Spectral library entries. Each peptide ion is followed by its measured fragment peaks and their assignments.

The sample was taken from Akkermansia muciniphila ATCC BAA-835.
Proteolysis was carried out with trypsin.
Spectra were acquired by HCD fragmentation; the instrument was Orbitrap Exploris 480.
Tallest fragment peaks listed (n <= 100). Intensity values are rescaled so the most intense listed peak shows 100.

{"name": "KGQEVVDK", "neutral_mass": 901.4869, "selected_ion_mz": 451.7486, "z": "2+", "moz": [101.071, 101.107, 102.055, 129.090, 129.102, 130.086, 136.076, 145.060, 147.113, 147.128, 173.055, 175.119, 183.149, 186.088, 186.123, 196.242, 200.140, 207.113, 218.150, 226.119, 235.107, 244.130, 258.108, 262.140, 272.473, 277.087, 280.148, 281.154, 297.154, 302.098, 305.181, 306.145, 314.180, 315.129, 328.070, 340.151, 357.174, 361.208, 381.212, 386.208, 402.235, 414.194, 417.210, 425.212, 426.196, 434.232, 434.722, 442.748, 443.236, 460.275, 512.287, 513.267, 514.292, 524.280, 525.269, 542.295, 546.284, 572.383, 589.318, 596.336, 601.327, 602.342, 613.366, 624.334, 641.363, 642.356, 675.300, 700.352, 717.375, 739.366, 756.389, 773.400, 774.397, 784.381], "rel_int": [3, 9, 7, 4, 100, 34, 5, 6, 78, 4, 6, 4, 3, 4, 5, 2, 17, 25, 89, 9, 38, 5, 3, 41, 3, 3, 3, 5, 3, 7, 2, 21, 5, 7, 2, 2, 4, 19, 17, 3, 25, 11, 3, 4, 8, 5, 4, 4, 86, 10, 3, 9, 7, 5, 8, 19, 3, 3, 10, 4, 14, 3, 8, 4, 21, 3, 11, 6, 10, 8, 39, 7, 99, 4], "ion": ["Imm-Q", "a1", "Imm-E", "", "y1-H2O", "y1-NH3", "", "", "y1", "", "", "", "", "internal GQ", "b2", "", "", "", "", "", "", "y2-H2O", "internal QE", "y2", "", "", "", "", "b3-NH3", "", "", "", "b3", "internal GQE", "", "", "internal QEV", "y3", "", "", "", "", "", "b4-H2O", "b4-NH3", "", "", "prec-H2O++", "prec-NH3++", "y4", "", "", "", "b5-H2O", "b5-NH3", "b5", "", "", "y5", "", "", "", "a6", "b6-NH3", "b6", "", "", "y6-NH3", "y6", "b7-NH3", "b7", "", "y7", ""]}
Conf.: fairly high, 90%

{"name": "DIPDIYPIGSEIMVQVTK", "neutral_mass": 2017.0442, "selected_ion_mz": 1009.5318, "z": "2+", "moz": [110.071, 120.081, 129.102, 136.076, 144.642, 147.058, 147.113, 175.119, 183.149, 185.092, 201.123, 207.112, 211.144, 213.087, 229.118, 230.114, 235.107, 248.161, 298.176, 326.171, 326.221, 343.197, 347.230, 376.152, 395.191, 423.188, 441.197, 443.229, 458.256, 461.239, 475.288, 484.239, 489.234, 526.287, 554.281, 558.256, 574.357, 586.273, 597.322, 604.261, 617.290, 651.360, 671.377, 689.359, 699.361, 705.396, 717.348, 728.365, 732.892, 804.419, 818.485, 827.430, 844.427, 895.475, 935.488, 945.463, 947.524, 955.497, 956.487, 960.504, 990.495, 1002.500, 1002.836, 1034.558, 1040.216, 1040.544, 1047.535, 1054.565, 1055.555, 1077.546, 1082.904, 1083.230, 1083.564, 1085.553, 1091.576, 1104.561, 1115.921, 1116.246, 1116.577, 1118.571, 1119.554, 1137.590, 1155.610, 1170.272, 1170.609, 1174.584, 1204.661, 1217.618, 1260.634, 1272.649, 1273.120, 1283.701, 1284.670, 1301.712, 1315.673, 1344.709, 1346.677, 1464.778, 1577.851, 1692.872], "rel_int": [4, 5, 7, 5, 3, 2, 2, 3, 4, 2, 10, 5, 2, 36, 6, 3, 4, 4, 12, 57, 2, 2, 4, 2, 2, 2, 14, 2, 2, 18, 8, 3, 19, 7, 12, 4, 6, 4, 5, 12, 2, 13, 1, 5, 3, 7, 5, 5, 11, 2, 4, 6, 2, 12, 3, 2, 3, 6, 2, 2, 3, 4, 3, 6, 2, 3, 2, 8, 2, 2, 4, 4, 3, 2, 19, 2, 2, 4, 3, 2, 2, 2, 3, 2, 4, 1, 7, 2, 3, 3, 3, 3, 2, 100, 2, 3, 2, 26, 2, 2], "ion": ["", "", "y1-H2O", "Imm-Y", "", "", "y1", "", "internal IP-CO", "internal PD-CO", "a2", "", "internal IP", "internal PD", "b2", "", "", "y2", "a3", "b3", "", "", "y3", "", "", "b4-H2O", "b4", "", "y4-NH3", "", "y4", "internal PIGSE", "internal PDIY", "a5", "b5", "", "y5", "", "internal PIGSEI", "", "", "y12++", "", "", "", "y6", "b6", "", "y13++", "", "y7", "", "", "y16++", "", "", "y8", "", "", "", "", "", "", "y9", "", "", "", "", "", "", "", "", "", "", "y10", "", "", "", "", "", "", "", "", "", "", "", "y11", "", "", "", "", "y12-H2O", "", "y12", "", "", "", "y13", "y14", ""]}
Conf.: high, 99%

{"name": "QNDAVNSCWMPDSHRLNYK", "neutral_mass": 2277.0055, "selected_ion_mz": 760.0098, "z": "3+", "moz": [101.071, 104.053, 110.071, 129.102, 130.065, 136.075, 147.113, 159.091, 175.119, 181.061, 192.077, 198.087, 202.082, 204.134, 209.103, 225.099, 226.082, 243.109, 244.164, 290.095, 301.113, 305.091, 308.172, 310.176, 324.082, 340.125, 341.109, 349.113, 358.136, 367.125, 371.193, 377.129, 384.151, 395.118, 407.243, 411.162, 412.146, 429.173, 459.251, 465.208, 483.219, 491.170, 510.219, 511.214, 517.230, 533.293, 537.303, 556.286, 556.781, 565.291, 630.812, 647.353, 693.403, 711.303, 723.850, 748.332, 754.005, 775.355, 814.312, 818.871, 820.396, 829.458, 830.466, 854.349, 864.413, 866.894, 867.383, 875.895, 879.928, 881.883, 916.918, 917.496, 925.429, 928.531, 936.472, 942.436, 960.947, 962.430, 969.948, 970.446, 983.471, 986.007, 1000.392, 1001.447, 1002.433, 1008.459, 1018.459, 1019.449, 1032.521, 1035.543, 1036.522, 1037.614, 1075.489, 1111.556, 1112.554, 1129.575, 1131.614, 1260.616, 1303.732, 1446.697], "rel_int": [14, 16, 11, 16, 6, 5, 8, 28, 6, 6, 4, 8, 8, 4, 21, 6, 19, 8, 9, 4, 4, 6, 12, 6, 6, 8, 60, 5, 6, 5, 4, 8, 17, 6, 4, 7, 48, 6, 10, 4, 6, 9, 5, 9, 5, 4, 4, 4, 5, 50, 16, 7, 5, 4, 10, 8, 31, 12, 12, 23, 4, 5, 7, 5, 4, 6, 20, 56, 10, 5, 6, 19, 23, 4, 5, 5, 12, 4, 4, 8, 4, 7, 12, 9, 4, 4, 16, 8, 7, 10, 5, 11, 6, 6, 11, 100, 9, 14, 4, 4], "ion": ["a1", "Imm-M", "Imm-H", "y1-H2O", "", "Imm-Y", "y1", "Imm-W", "", "", "", "", "internal NS", "", "", "b2-H2O", "b2-NH3", "b2", "", "internal CW", "internal NDA", "internal NSC", "", "y2", "", "b3-H2O", "b3-NH3", "", "b3", "", "", "internal SCW", "", "", "", "b4-H2O", "b4-NH3", "b4", "y7++", "", "", "internal NSCW", "", "b5-NH3", "", "", "y4", "y9-H2O++", "y9-NH3++", "y9++", "y10++", "", "y5", "b7-H2O", "y11++", "", "prec-H2O+++", "y12++", "b8-H2O", "y13++", "", "", "y6", "", "", "y14-H2O++", "y14-NH3++", "y14++", "", "", "y15-NH3++", "y7", "y15++", "", "", "", "y16++", "", "", "", "", "", "b9-H2O", "", "", "", "y17++", "", "y8", "", "", "", "y18++", "y9-H2O", "y9-NH3", "y9", "", "y10", "", "y11"]}
Conf.: high, 99%

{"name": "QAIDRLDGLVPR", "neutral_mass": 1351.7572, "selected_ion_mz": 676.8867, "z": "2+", "moz": [101.071, 102.055, 110.071, 112.087, 115.087, 120.081, 129.102, 136.075, 155.082, 158.092, 172.108, 173.128, 175.119, 185.525, 186.124, 200.103, 212.141, 215.139, 223.155, 226.118, 244.166, 250.117, 251.150, 255.111, 255.145, 272.171, 333.188, 357.159, 371.241, 441.747, 462.241, 463.282, 471.241, 474.266, 477.773, 519.266, 532.302, 541.345, 577.329, 577.660, 577.992, 604.675, 609.678, 610.012, 610.350, 634.870, 638.354, 647.359, 650.323, 656.371, 658.875, 659.365, 667.881, 668.375, 669.388, 703.396, 714.424, 769.451, 776.406, 778.412, 785.435, 794.415, 795.410, 797.408, 812.425, 816.967, 817.462, 856.978, 865.486, 865.992, 869.452, 881.488, 882.486, 889.498, 890.436, 890.957, 908.537, 914.523, 915.488, 916.493, 927.485, 946.977, 958.713, 982.534, 983.496, 994.446, 1023.558, 1036.565, 1053.607, 1063.588, 1064.586, 1081.597, 1136.643, 1178.644, 1196.665, 1197.027, 1222.608, 1293.671, 1347.331], "rel_int": [3, 1, 6, 2, 2, 1, 10, 2, 1, 1, 2, 4, 7, 1, 2, 4, 2, 1, 6, 2, 2, 1, 3, 2, 15, 10, 1, 3, 2, 3, 2, 34, 1, 2, 2, 3, 1, 36, 7, 12, 5, 1, 10, 20, 7, 4, 1, 5, 1, 6, 2, 10, 78, 100, 1, 2, 1, 4, 4, 2, 2, 4, 6, 2, 22, 2, 2, 2, 8, 10, 1, 6, 9, 2, 10, 1, 2, 4, 1, 2, 1, 2, 1, 5, 1, 1, 5, 4, 5, 2, 3, 13, 3, 2, 3, 1, 1, 2, 1], "ion": ["a1", "", "", "Imm-R-NH3", "", "", "", "", "", "y1-NH3", "a2", "", "y1", "", "", "b2", "", "", "", "", "", "", "", "", "y2-NH3", "y2", "", "", "y3", "", "", "y8++", "", "", "", "", "b10-H2O++", "y5", "y10++", "", "", "", "", "", "", "", "y6-H2O", "", "", "y6", "", "", "prec-H2O++", "prec-NH3++", "", "", "", "y7", "", "", "", "b7-H2O", "b7-NH3", "", "b7", "", "", "", "", "", "b8", "", "", "", "", "", "y8-NH3", "", "", "", "", "", "", "b9", "", "", "y9-NH3", "", "a10", "b10-H2O", "b10-NH3", "b10", "y10-NH3", "b11", "", "", "", "", ""]}
Conf.: high, 99%

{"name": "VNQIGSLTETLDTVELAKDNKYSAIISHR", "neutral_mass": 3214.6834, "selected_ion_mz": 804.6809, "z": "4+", "moz": [101.071, 129.102, 130.050, 136.076, 147.076, 175.119, 197.092, 197.128, 213.087, 214.119, 214.155, 215.141, 217.082, 231.098, 231.145, 240.134, 242.150, 242.187, 243.109, 258.145, 314.181, 325.151, 330.167, 341.182, 342.177, 356.194, 359.192, 393.213, 399.211, 410.240, 455.263, 470.225, 512.294, 571.273, 594.829, 595.320, 625.382, 686.324, 687.331, 696.418, 716.390, 716.883, 747.152, 747.396, 751.905, 759.072, 768.415, 771.392, 783.446, 796.414, 800.431, 800.671, 800.920, 802.079, 808.447, 835.445, 867.469, 872.963, 873.469, 873.786, 896.481, 898.457, 898.789, 915.158, 915.485, 915.807, 920.162, 923.507, 946.512, 953.192, 953.509, 959.209, 959.512, 959.826, 960.174, 973.028, 973.530, 986.839, 993.218, 993.497, 995.863, 1022.525, 1024.229, 1030.547, 1032.023, 1087.088, 1129.108, 1129.581, 1137.614, 1143.603, 1144.600, 1188.648, 1193.622, 1202.133, 1202.632, 1252.657, 1253.160, 1303.670, 1306.702, 1381.230], "rel_int": [48, 51, 11, 15, 21, 18, 10, 14, 9, 47, 19, 9, 18, 11, 11, 22, 15, 10, 31, 11, 9, 18, 10, 13, 100, 9, 13, 19, 18, 16, 17, 9, 21, 10, 9, 9, 13, 12, 14, 12, 11, 11, 10, 15, 16, 10, 10, 9, 36, 12, 25, 22, 17, 11, 16, 27, 10, 31, 46, 14, 10, 17, 32, 9, 31, 23, 34, 10, 29, 10, 12, 21, 28, 15, 10, 30, 40, 9, 10, 10, 15, 11, 15, 59, 16, 41, 10, 10, 66, 17, 19, 12, 17, 41, 74, 43, 78, 9, 12, 13], "ion": ["Imm-Q", "", "", "Imm-Y", "", "y1", "b2-NH3", "internal LT-H2O", "internal TE-H2O", "b2", "internal QI-CO", "internal LT", "internal DT", "internal TE", "", "internal IGS-H2O", "internal QI", "", "internal NQ", "internal IGS", "a3", "b3-NH3", "internal TLD", "", "b3", "internal NQI", "internal GSLT", "", "y3", "", "b4", "", "y4", "", "y10++", "", "y5", "", "", "y6", "y12++", "", "", "", "y13++", "", "", "", "y7", "b8-NH3", "prec-NH3++++", "", "", "", "y14++", "y22+++", "", "y15++", "y15++ isotope", "", "", "", "", "", "", "", "", "", "y8", "", "", "", "", "", "", "y17++", "y17++ isotope", "", "", "", "", "", "", "y18++", "", "y19++", "y20-NH3++", "", "y20++", "", "", "y10", "y21-NH3++", "y21++", "y21++ isotope", "y22++", "y22++ isotope", "y11", "", "y25++"]}
Conf.: high, 99%

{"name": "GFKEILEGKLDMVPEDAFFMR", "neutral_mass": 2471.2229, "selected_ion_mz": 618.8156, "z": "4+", "moz": [104.053, 120.081, 129.102, 136.076, 157.134, 169.097, 173.128, 175.119, 177.102, 185.129, 186.125, 187.071, 199.108, 205.098, 227.103, 229.155, 298.212, 300.192, 306.158, 333.192, 342.129, 355.162, 413.167, 444.222, 453.228, 462.234, 468.245, 484.311, 497.724, 506.732, 525.270, 539.275, 545.278, 547.324, 575.317, 587.313, 598.324, 600.296, 609.828, 610.355, 613.358, 615.839, 638.350, 639.352, 640.346, 643.360, 644.341, 652.365, 653.362, 657.356, 665.372, 667.370, 670.388, 671.333, 674.314, 681.360, 688.403, 692.374, 692.892, 693.378, 707.890, 709.384, 710.389, 716.898, 724.405, 728.873, 730.898, 745.398, 749.428, 766.454, 773.391, 786.359, 786.539, 806.446, 817.442, 821.000, 822.470, 823.472, 825.499, 835.440, 871.455, 886.473, 893.510, 894.511, 895.518, 897.391, 901.472, 915.399, 936.558, 937.546, 939.537, 976.433, 994.448, 1002.557, 1007.599, 1008.600, 1012.455, 1361.717, 1460.792, 1461.787], "rel_int": [9, 28, 28, 4, 5, 5, 3, 8, 6, 11, 5, 3, 17, 3, 20, 100, 3, 12, 9, 4, 35, 8, 6, 5, 34, 14, 4, 4, 11, 59, 4, 3, 8, 3, 19, 3, 3, 39, 3, 3, 3, 29, 6, 6, 3, 14, 13, 6, 6, 4, 6, 7, 4, 27, 8, 19, 14, 4, 3, 5, 3, 7, 14, 13, 3, 4, 12, 3, 3, 3, 7, 49, 3, 3, 14, 4, 6, 16, 3, 4, 4, 9, 3, 7, 8, 6, 5, 26, 5, 6, 4, 3, 4, 5, 5, 9, 42, 5, 3, 3], "ion": ["Imm-M", "Imm-F", "", "", "", "", "", "y1", "a2", "", "internal GK", "internal EG", "internal PE-CO", "b2", "internal PE", "", "", "", "y2", "b3", "internal PED", "", "internal PEDA", "b4-H2O", "y3", "b4", "", "internal KEIL", "y8-H2O++", "y8++", "", "", "", "a5", "b5", "", "", "y4", "", "", "", "b11++", "", "", "", "", "", "", "", "", "", "", "b6-H2O", "y5", "", "b12++", "b6", "", "", "", "", "", "", "", "", "", "b13++", "", "", "", "", "y6", "", "", "b7", "", "", "", "", "", "", "", "", "", "", "y7-H2O", "", "y7", "", "", "", "", "y8-H2O", "b9", "", "", "y8", "b12", "b13", "b13 isotope"]}
Conf.: high, 99%